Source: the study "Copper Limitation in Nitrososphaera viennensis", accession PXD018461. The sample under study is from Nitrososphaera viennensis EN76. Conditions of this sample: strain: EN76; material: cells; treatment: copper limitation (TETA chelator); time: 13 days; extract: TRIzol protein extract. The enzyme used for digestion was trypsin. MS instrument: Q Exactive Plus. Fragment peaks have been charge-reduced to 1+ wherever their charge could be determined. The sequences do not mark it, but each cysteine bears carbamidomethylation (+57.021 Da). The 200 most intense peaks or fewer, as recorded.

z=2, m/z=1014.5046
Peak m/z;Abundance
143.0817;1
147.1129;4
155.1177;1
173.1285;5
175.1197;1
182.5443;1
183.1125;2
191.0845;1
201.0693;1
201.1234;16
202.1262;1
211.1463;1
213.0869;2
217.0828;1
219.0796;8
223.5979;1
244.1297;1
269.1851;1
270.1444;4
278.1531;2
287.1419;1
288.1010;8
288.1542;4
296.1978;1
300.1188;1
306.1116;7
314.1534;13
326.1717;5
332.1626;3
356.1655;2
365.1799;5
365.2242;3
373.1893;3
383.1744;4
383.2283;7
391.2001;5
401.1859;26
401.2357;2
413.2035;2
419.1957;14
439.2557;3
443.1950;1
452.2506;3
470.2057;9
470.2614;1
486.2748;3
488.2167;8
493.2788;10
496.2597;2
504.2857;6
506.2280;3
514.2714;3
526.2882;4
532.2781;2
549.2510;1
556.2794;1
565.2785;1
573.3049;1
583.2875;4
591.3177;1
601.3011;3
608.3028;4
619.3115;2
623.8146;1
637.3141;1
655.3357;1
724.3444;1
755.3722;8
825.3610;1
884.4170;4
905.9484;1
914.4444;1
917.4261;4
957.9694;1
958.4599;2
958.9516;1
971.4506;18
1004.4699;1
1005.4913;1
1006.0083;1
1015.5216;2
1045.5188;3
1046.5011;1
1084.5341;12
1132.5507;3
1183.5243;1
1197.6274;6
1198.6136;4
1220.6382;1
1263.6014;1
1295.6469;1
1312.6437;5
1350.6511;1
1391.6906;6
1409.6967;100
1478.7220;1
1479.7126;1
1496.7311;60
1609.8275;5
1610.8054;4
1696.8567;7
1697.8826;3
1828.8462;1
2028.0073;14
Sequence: ISMSLSPDLLSEFDKSMK
Est. probability: 0.99
Other contenders: nothing close
Modifications: none | Chemical formula: C88H146N20O30S2 | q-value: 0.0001 | Protein match: Putative nickel-responsive regulator (NVIE_014970, A0A060HQC0) | Location: 18-35 | Measured neutral mass: 2026.995 Da
Peaks accounted for: 1409.6967 is y12 | 1496.7311 is y13 | 401.1859 is b4-H2O | 971.4506 is y8 | 201.1234 is b2 | 419.1957 is b4 | 2028.0073 is precursor | 314.1534 is b3-H2O | 1084.5341 is y9 | 493.2788 is y4 | 755.3722 is y6 | 288.1010 is internal SMS-H2O | 219.0796 is internal SM | 1696.8567 is y15 | 306.1116 is internal SMS | 1391.6906 is y12-H2O | 504.2857 is a5 | 1197.6274 is y10 | 1312.6437 is y11 | 173.1285 is a2 | 1609.8275 is y14 | 391.2001 is a4 | 326.1717 is internal PDL | 288.1542 is internal SLS | 270.1444 is internal SLS-H2O | 884.4170 is y7 | 608.3028 is y5 | 147.1129 is y1 | 526.2882 is internal PDLLS | 601.3011 is b6-H2O | 332.1626 is b3 | 439.2557 is internal PDLL | 514.2714 is b5-H2O | 278.1531 is y2 | 619.3115 is b6 | 213.0869 is internal PD | 413.2035 is internal LSPD | 532.2781 is b5 | 183.1125 is b2-H2O | 191.0845 is internal SM-CO | 914.4444 is y16(2+) | 1479.7126 is y13-NH3 | 591.3177 is a6 | 957.9694 is y17(2+) | 1005.4913 is precursor-H2O(2+) | 300.1188 is internal SPD | 201.0693 is internal SM-H2O | 1478.7220 is y13-H2O | 244.1297 is internal DK | 217.0828 is internal SE | 202.1262 is b2 M+1